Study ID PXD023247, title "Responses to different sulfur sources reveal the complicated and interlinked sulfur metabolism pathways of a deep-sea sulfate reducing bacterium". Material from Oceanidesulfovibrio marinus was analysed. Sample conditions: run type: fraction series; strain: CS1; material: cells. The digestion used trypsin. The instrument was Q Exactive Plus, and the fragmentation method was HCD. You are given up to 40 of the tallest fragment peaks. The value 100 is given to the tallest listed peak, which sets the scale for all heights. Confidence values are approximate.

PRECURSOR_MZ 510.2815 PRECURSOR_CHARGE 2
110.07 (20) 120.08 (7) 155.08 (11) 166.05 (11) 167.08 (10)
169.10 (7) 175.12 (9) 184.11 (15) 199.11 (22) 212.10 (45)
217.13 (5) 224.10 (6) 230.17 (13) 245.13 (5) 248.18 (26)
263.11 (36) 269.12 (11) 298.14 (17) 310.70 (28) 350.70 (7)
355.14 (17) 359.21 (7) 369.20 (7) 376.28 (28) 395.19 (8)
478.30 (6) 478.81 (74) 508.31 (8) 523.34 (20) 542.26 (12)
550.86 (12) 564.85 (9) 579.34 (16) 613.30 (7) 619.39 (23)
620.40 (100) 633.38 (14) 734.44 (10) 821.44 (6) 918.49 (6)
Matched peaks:
  376.28 y1
  523.34 y2
  620.40 y3
  734.44 y4
  359.21 y4-17^2
  269.12 int GPN
  120.08 Imm-F
  230.17 intact tag
Interpretation: MGPNPFK(+229.16)
Reliability: very high
Modified residues: a TMT 6/10/11-plex tag on K7 | Mass error: +1.1 ppm | Backbone bonds with an ion: 4 of 6 | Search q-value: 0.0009